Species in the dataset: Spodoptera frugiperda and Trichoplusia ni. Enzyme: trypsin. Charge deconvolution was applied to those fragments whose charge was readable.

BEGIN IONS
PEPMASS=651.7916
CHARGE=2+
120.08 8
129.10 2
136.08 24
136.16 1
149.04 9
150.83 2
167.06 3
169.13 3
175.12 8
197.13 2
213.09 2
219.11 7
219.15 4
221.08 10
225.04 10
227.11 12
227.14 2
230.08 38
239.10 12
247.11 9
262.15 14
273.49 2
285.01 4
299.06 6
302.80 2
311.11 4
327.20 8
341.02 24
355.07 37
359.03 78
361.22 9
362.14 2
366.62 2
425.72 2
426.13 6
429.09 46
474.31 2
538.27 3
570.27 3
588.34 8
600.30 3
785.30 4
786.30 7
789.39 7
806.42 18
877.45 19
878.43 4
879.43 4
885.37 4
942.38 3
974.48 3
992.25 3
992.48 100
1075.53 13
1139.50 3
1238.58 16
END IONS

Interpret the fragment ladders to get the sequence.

A neutral mass of 1301.569 Da follows from the precursor at m/z 651.7916 with charge 2+.

We read the y series from the C-terminus, starting from water plus a proton (19.018):
y1 175.12: +156.10 = R
y2 262.15: +87.03 = S
y3 361.22: +99.07 = V
y4 474.31: +113.09 = L/I
y5 588.34: +114.03 = N
y 806.42: +218.08 = a gap (could be A + M(+15.99), or M + S, in either order)
y 877.45: +71.03 = A
y 992.48: +115.03 = D
y 1139.50: +147.02 = M(+15.99)
Subtracting the last y ion from MH+: 163.08 = Y

Series: b; read from: N-terminus; start: a proton (1.007):
b2 311.11: +310.10 = a gap (could be M(+15.99) + Y, in either order)
b3 426.13: +115.02 = D

Result: YM[Oxidation]DA<218.08>NLVSR, incomplete where a mass is shown. Leu and Ile weigh the same, so both are written L.

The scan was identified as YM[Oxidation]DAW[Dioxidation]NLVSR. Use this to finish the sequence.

W[Dioxidation] accounts for the 218.08 gap (calc. 218.069).
Its calculated mass is 1301.571 Da, and the precursor gives 1301.569.

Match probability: 90%
Explained peaks: 136.08: Imm-Y; 175.12: y1; 247.11: b2-64; 262.15: y2; 311.11: b2; 327.20: internal NLV; 361.22: y3; 362.14: b3-64; 426.13: b3; 474.31: y4; 570.27: y9^2+; 588.34: y5; 789.39: y6-17; 806.42: y6; 877.45: y7; 942.38: b7; 974.48: y8-18; 992.48: y8; 1139.50: y9